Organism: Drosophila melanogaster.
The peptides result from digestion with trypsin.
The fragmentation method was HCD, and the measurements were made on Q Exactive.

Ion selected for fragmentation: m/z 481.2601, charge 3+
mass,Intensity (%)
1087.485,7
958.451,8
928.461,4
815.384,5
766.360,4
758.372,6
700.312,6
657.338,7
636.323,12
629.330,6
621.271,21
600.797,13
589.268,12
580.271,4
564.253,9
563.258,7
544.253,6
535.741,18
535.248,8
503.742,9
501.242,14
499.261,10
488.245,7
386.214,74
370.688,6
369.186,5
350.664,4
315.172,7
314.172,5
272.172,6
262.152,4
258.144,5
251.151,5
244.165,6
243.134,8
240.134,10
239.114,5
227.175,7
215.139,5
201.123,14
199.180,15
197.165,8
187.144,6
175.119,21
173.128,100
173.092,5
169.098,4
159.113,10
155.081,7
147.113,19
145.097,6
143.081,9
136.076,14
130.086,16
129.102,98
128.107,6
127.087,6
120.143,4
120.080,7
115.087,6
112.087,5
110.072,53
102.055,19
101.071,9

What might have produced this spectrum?
1. KLIEAEEKDPNR: high

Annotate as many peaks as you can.
175.119 (y1) | 386.214 (y3) | 501.242 (y4) | 629.330 (y5) | 315.172 (y5 2+) | 758.372 (y6) | 958.451 (y8) | 1087.485 (y9) | 544.253 (y9 2+) | 600.797 (y10 2+) | 657.338 (y11 2+) | 369.186 (y3-NH3) | 370.688 (y6-H2O 2+) | 535.248 (y9-H2O 2+) | 535.741 (y9-NH3 2+) | 314.172 (internal IEA) | 102.055 (imm(E)) | 112.087 (imm(R-NH3))

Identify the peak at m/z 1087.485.
That's y9 at m/z 1087.485, in other words the last 9 residues (EAEEKDPNR), charge 1+.